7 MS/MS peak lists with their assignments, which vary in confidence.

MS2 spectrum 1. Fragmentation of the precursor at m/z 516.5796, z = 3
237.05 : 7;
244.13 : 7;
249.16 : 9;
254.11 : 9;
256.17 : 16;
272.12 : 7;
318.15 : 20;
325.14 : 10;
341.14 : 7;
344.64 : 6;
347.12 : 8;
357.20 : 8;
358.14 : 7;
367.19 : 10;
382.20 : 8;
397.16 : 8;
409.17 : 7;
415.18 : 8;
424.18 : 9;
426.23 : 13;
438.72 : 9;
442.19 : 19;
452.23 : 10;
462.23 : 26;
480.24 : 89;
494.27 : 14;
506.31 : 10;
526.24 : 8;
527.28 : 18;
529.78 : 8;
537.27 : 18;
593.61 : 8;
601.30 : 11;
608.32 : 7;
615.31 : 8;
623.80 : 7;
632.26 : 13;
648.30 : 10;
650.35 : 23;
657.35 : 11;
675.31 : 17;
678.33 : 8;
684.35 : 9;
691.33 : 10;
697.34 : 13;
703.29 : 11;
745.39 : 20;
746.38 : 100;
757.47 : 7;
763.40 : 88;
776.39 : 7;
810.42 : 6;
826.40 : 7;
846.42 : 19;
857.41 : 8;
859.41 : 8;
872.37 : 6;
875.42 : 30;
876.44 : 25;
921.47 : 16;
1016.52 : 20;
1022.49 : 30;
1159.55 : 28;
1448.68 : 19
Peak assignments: y6 at 746.38, y7 at 875.42, y8 at 1022.49, y9 at 1159.55, y7-H2O at 857.41, b5 at 526.24, y10^2 at 623.80
Candidate peptides:
  VAMSHFEPS(-h2o)EYIR [toss-up, 45%]
  VAMSHFEPSE(-h2o)YIR [toss-up, 40%]
  anything else [long shot, 15%]
Protein match: Aconitate hydratase, mitochondrial (Aco2, Q99KI0); Taxon: Mus musculus; Measured neutral mass: 1546.717 Da

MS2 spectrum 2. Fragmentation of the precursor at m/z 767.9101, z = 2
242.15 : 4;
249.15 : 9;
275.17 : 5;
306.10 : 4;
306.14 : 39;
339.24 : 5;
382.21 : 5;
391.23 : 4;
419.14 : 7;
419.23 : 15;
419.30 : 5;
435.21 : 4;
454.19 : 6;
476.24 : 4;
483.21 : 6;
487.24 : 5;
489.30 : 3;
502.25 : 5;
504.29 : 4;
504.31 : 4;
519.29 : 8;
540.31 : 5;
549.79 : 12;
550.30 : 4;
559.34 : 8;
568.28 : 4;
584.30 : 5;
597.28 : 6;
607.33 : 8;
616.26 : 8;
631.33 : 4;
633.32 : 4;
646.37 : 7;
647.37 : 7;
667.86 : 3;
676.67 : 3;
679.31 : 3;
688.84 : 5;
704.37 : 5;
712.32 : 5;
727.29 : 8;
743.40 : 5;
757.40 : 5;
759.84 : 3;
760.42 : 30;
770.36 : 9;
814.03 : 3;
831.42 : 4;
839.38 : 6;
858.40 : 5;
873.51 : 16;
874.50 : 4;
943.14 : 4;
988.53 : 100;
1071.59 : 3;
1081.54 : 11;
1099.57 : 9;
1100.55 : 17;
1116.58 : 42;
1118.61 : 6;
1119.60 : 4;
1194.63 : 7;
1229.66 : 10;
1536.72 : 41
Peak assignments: y9 at 988.53, y10 at 1116.58, b3 at 306.14, y7 at 760.42, y8 at 873.51, b4 at 419.23, y10-H2O^2 at 549.79, y11 at 1229.66, y10-NH3 at 1099.57, y5 at 559.34, y6 at 646.37, y7-NH3 at 743.40, a4 at 391.23
Candidate peptides:
  AAYLQN(deam)LNSADLLK [near certain, 99%]
Elemental formula: C68H111N17O23; Protein match: Myosin-1 (Myh1, Q5SX40); Taxon: Mus musculus; Measured neutral mass: 1533.806 Da

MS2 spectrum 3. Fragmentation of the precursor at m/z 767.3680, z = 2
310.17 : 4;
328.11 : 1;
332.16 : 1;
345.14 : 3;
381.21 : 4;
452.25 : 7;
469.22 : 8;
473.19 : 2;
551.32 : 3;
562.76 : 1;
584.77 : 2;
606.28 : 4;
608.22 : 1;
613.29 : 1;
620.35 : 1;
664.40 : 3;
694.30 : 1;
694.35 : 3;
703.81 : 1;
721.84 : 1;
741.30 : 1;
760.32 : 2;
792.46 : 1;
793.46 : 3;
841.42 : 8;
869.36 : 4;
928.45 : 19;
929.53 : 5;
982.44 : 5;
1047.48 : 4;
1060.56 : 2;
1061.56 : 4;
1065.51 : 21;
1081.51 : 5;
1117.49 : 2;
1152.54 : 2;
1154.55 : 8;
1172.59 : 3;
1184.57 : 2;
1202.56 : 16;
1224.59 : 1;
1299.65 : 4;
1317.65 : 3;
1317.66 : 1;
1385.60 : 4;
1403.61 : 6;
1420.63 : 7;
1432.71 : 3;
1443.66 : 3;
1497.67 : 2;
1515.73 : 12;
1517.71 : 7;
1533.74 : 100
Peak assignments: y4 at 452.25, b9 at 1081.51, b8 at 982.44, y8 at 929.53, y9 iso1 at 1061.56, y2 at 310.17, y11-H2O at 1299.65, y3 at 381.21, b7 at 869.36, b3 at 345.14, y6 at 664.40, y5 at 551.32, y7 iso1 at 793.46, b4 at 473.19, b10 at 1152.54, y9 at 1060.56, b6 at 741.30, y11 at 1317.66, b3-NH3 at 328.11, y7 at 792.46
Candidate peptides:
  TNEQMHQLVAAYK at M+1 [very likely, 90%]
Elemental formula: C66H105N19O21S; Measured neutral mass: 1532.721 Da (M+1 peak)

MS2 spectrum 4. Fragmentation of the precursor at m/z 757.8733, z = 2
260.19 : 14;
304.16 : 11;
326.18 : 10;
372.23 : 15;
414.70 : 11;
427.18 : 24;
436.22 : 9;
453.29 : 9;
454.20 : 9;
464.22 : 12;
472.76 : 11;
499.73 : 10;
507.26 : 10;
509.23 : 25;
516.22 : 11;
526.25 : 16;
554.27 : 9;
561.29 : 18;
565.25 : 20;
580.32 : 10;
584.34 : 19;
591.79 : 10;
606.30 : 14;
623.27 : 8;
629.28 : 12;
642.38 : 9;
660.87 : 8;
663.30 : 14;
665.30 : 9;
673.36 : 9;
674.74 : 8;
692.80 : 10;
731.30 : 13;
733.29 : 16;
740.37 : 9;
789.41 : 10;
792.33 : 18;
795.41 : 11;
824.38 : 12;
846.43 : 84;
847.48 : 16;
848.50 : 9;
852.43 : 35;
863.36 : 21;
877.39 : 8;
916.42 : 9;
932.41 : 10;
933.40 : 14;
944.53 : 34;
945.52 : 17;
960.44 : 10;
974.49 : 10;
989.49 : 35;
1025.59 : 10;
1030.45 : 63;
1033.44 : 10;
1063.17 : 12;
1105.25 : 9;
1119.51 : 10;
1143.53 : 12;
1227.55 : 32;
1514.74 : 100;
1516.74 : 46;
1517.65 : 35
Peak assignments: precursor at 1514.74, y8 at 989.49, y7 at 852.43, b4 at 427.18, b5 at 526.25, b6 at 663.30, y2 at 260.19, y6 at 795.41, b9 at 932.41
Candidate peptides:
  PDVDVHGPDWHLK [very likely, 85%]
  anything else [long shot, 15%]
Elemental formula: C69H99N19O20; Protein match: AHNAK nucleoprotein (Ahnak, E9Q616); Taxon: Mus musculus; Measured neutral mass: 1513.732 Da; Cleavage: one end was not made by the enzyme

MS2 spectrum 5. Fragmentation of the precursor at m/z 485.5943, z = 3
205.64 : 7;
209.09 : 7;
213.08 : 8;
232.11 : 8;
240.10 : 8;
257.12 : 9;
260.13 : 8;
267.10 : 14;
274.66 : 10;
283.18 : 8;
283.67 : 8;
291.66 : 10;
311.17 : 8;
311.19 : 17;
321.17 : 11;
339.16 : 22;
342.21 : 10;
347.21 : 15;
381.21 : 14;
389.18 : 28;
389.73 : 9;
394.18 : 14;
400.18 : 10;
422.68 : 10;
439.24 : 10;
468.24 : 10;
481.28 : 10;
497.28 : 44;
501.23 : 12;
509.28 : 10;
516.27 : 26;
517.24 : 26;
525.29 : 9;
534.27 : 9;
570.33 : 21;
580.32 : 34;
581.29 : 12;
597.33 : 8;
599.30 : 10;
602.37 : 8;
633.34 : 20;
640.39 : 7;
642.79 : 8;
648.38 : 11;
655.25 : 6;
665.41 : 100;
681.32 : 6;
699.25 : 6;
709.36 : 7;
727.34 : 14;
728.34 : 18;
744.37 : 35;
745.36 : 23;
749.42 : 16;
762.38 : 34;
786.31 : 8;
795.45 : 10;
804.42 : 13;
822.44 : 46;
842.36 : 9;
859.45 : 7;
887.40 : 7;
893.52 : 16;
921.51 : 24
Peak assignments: b7 at 822.44, b4 at 497.28, y6-H2O at 744.37, y6 at 762.38, b5 at 580.32, y3-NH3 at 389.18, y4-NH3 at 517.24, b8 at 921.51, y6-NH3 at 745.36, y5 at 633.34, a8 at 893.52, b6^2 at 347.21, y4 at 534.27, b9^2 at 525.29
Candidate peptides:
  RKPDT(-h2o)IEVQQMK [likely, 80%]
  anything else [long shot, 20%]
Measured neutral mass: 1453.761 Da

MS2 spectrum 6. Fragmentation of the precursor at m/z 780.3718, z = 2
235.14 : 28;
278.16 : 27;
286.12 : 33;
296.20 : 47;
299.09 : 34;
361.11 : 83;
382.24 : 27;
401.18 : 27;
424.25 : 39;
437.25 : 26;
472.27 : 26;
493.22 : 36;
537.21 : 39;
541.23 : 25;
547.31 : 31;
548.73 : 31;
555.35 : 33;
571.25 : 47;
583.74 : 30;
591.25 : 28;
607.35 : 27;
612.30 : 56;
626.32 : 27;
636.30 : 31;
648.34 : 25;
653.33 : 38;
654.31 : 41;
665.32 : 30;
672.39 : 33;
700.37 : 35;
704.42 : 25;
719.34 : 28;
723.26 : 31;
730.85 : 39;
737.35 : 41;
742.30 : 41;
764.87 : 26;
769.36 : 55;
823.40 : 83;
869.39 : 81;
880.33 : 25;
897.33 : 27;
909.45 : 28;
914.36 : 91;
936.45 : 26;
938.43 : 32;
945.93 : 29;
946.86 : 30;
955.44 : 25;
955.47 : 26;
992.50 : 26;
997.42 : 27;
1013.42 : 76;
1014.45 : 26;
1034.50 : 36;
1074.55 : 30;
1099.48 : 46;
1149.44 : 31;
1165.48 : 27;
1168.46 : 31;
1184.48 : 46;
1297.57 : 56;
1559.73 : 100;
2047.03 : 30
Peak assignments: b8 at 914.36, b3 at 361.11, b9 at 1013.42, b12-NH3 at 1297.57, b5 at 571.25, b11-NH3 at 1184.48, y5 at 547.31, b8-NH3 at 897.33
Candidate peptides:
  NMDPLNDNVTSLLN [likely, 75%]
  anything else [long shot, 25%]
Measured neutral mass: 1558.729 Da

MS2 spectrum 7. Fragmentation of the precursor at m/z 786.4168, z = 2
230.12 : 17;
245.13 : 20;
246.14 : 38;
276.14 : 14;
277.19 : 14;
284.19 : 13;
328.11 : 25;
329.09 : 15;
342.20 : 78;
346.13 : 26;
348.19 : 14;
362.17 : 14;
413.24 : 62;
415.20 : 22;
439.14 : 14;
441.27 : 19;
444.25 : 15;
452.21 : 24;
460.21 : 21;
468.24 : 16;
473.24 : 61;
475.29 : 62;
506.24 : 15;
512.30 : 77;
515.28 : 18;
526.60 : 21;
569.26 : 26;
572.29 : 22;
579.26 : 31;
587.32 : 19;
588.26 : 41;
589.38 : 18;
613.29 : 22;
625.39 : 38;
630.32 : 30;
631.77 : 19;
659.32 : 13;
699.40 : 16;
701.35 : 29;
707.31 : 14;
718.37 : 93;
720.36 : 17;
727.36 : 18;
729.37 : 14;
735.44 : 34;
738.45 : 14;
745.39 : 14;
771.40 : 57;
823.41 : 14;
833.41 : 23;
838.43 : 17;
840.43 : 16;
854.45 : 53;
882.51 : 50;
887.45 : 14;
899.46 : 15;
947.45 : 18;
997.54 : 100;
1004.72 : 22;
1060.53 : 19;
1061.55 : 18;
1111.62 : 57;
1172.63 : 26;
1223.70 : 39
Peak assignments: y6 at 718.37, b3 at 342.20, b5 at 512.30, internal EIVA at 413.24, internal DPFI at 473.24, b8 at 854.45, b6 at 625.39, y6-NH3 at 701.35, y7 at 833.41, b4 at 441.27, y9 at 1060.53, y8 at 947.45
Candidate peptides:
  VEIVAINDPFIDLN [very likely, 90%]
Elemental formula: C72H114N16O23; Measured neutral mass: 1570.819 Da; Cleavage: one end was not made by the enzyme

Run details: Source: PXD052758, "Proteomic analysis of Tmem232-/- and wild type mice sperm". Species: Mus musculus. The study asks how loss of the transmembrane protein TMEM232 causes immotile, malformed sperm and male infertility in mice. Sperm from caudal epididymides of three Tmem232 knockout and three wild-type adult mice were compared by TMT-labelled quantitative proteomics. The proteins underwent trypsin digestion. Source instrument: timsTOF Pro. Where isotope peaks gave a fragment's charge, it was converted to its singly charged m/z.